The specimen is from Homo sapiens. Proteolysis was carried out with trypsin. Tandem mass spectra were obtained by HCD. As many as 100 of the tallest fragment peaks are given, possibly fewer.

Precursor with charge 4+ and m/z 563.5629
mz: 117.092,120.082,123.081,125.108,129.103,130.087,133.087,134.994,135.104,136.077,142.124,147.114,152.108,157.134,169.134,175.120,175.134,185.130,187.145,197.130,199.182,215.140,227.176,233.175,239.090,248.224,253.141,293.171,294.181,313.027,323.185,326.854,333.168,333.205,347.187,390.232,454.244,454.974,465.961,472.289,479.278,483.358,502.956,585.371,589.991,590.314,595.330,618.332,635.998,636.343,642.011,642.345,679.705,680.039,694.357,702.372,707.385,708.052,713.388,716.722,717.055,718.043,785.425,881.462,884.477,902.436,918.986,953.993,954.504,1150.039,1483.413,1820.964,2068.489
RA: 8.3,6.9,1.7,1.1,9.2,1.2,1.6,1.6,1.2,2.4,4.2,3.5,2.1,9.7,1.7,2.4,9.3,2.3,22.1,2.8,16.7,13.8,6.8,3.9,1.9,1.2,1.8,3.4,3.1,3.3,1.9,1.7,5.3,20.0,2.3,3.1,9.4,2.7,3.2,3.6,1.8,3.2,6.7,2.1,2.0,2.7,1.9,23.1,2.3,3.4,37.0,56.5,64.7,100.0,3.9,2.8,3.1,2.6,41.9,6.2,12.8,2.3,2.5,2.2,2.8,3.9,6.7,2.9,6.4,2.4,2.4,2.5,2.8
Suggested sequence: LTLASMETRVLQETISRFR
Assignment confidence: good
Modified residues: none; Calculated mass: 2250.2154 Da; Error: +3.1 ppm; Explained intensity: 60%; Bonds covered: 6 of 18; From protein: Photoreceptor-specific nuclear receptor (NR2E3, Q9Y5X4); Protein positions: 293-311; Residues whose order the peaks leave open: S5-E13, T14-F18
Matched peaks: F immonium (120.082); y1 (175.120); a2 (187.145); b2-H2O (197.130); b2 (215.140); y6++ (390.232); y15+++ (618.332); y16+++ (642.011); y16+++ M+1 (642.345); y17+++ (679.705); y17+++ M+1 (680.039); y18+++ (713.388); y16-NH3++ (953.993)